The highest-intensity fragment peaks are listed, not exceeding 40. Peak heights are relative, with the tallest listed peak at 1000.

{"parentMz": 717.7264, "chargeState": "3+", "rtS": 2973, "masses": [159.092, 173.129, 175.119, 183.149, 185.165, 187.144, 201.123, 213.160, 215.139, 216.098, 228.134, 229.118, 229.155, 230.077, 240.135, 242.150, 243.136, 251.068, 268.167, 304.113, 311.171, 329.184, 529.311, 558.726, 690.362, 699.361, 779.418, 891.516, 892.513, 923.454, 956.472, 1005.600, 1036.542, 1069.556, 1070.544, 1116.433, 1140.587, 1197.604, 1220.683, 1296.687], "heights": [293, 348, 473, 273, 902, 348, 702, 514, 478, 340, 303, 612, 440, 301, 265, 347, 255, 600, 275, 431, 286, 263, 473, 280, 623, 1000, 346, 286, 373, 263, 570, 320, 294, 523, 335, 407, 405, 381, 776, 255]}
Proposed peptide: NDEELNKLLAGVTIAQGGVLP
Probability: 90%
Not ruled out: none close
Formula: C94H159N25O32
Theoretical neutral mass: 2150.1583 Da
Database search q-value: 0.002
Neutral mass: 2150.157 Da
Order not shown by the fragments: N1-D2, E3-L8, I14-V19, L20-P21
Explained peaks:
  699.36 b13^2+
  690.36 b13-18^2+
  956.47 b8
  1069.56 b9
  229.16 y2
  1140.59 b10
  1197.60 b11
  242.15 int(LAG)
  228.13 int(AGV)
  230.08 b2
  329.18 int(AGVT)
  1296.69 b12

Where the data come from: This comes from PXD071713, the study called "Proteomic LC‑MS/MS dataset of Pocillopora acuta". Sample origin: Pocillopora acuta. Sample conditions: material: whole larvae (pool of 10); time: stage 4 settler. Enzyme used for proteolysis: trypsin. Fragmentation by HCD; spectra measured on Q Exactive HF.